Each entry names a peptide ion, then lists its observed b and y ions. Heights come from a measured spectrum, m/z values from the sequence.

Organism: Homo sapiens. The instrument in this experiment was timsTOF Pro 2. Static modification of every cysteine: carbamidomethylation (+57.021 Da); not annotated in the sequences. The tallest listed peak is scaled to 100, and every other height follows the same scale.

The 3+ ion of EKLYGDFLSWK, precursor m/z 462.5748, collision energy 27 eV
420.224 79 y3+
533.308 57 y4+
680.377 82 y5+
706.341 71 b6+
853.409 100 b7+
1015.488 92 y8+

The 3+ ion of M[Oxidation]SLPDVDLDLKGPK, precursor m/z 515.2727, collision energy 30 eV
271.687 100 y5++
301.187 65 y3+
348.159 43 b3+
385.742 45 y7++
429.282 50 y4+
492.790 39 y9++
542.366 56 y5+
550.303 47 y10++
560.238 31 b5+
598.830 48 y11++
655.372 46 y12++
657.393 60 y6+
770.477 39 y7+
885.504 21 y8+
984.572 51 y9+
1099.599 30 y10+
1196.652 13 y11+

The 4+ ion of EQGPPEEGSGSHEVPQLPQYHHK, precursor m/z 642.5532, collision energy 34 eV
258.108 56 b2+
284.172 91 y2+
315.130 49 b3+
405.206 63 y6++
421.231 55 y3+
574.304 53 y9++
584.294 51 y4+
712.353 62 y5+
809.405 100 y6+
823.358 50 b16++
922.489 39 y7+
965.464 60 y17++
1029.985 68 y18++
1078.511 26 y19++
1147.601 42 y9+

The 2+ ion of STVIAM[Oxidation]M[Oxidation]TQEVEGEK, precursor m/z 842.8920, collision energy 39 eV
276.155 22 y2+
288.155 68 b3+
333.177 56 y3+
401.239 49 b4+
462.219 100 y4+
472.277 45 b5+
561.288 36 y5+
619.312 40 b6+
690.330 30 y6+
766.347 25 b7+
818.389 50 y7+
919.437 52 y8+
1066.472 21 y9+
1124.496 35 b10+
1213.508 18 y10+
1284.545 70 y11+
1397.629 27 y12+

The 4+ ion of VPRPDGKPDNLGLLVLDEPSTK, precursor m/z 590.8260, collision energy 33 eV
248.160 34 y2+
335.193 10 y3+
395.203 22 y7++
424.243 20 b8++
432.245 26 y4+
538.778 14 b10++
561.288 16 y5+
565.309 13 b5+
595.320 18 b11++
622.331 22 b6+
623.831 29 b12++
676.315 4 y6+
680.373 21 b13++
736.915 25 b14++
750.426 13 b7+
786.449 21 b15++
789.399 100 y7+
888.467 46 y8+
962.505 14 b9+
1189.632 13 b11+

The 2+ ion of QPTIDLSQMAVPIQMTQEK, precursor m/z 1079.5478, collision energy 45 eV
505.262 96 y4+
555.277 55 b5+
668.361 40 b6+
755.393 47 b7+
974.498 90 y8+
1014.492 100 b9+
1073.566 72 y9+
1275.644 39 y11+

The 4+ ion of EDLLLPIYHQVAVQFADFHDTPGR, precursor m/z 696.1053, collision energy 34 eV
358.161 48 b3+
430.241 27 y4+
471.245 83 b4+
508.233 100 y9++
545.268 65 y5+
581.767 68 y10++
584.329 77 b5+
682.327 55 y6+
810.443 40 b14++
829.395 52 y7+
912.942 82 y16++
944.422 44 y8+
994.474 40 y17++
1099.542 78 y19++
1290.586 25 y11+